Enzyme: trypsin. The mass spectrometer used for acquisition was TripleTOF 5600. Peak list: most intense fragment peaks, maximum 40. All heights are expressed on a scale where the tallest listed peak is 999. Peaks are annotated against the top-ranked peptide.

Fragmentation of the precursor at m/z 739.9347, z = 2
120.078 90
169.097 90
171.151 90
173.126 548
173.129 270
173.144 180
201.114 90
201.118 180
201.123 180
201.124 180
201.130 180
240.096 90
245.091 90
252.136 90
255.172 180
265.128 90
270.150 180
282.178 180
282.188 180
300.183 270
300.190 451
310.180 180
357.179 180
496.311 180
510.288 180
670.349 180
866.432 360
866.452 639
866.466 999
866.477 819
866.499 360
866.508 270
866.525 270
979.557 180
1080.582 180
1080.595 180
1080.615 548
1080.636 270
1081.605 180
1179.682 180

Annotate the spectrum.
310.18 is y2 +YK, 510.29 is y4 +TV, 866.47 is y8, 979.56 is y9 +L, 1080.60 is y10 +T, 1179.68 is y11 +V, 201.12 is b2 +TV, 300.19 is b3 +V, 282.18 is b3-18, 173.13 is a2, 357.18 is internal PATS, 1081.61 is y10 isotope

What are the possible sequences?
1. TVVVTLPATSTVYK (high)

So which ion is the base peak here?
m/z 866.466 represents y8, namely the last 8 residues (PATSTVYK), charge 1+.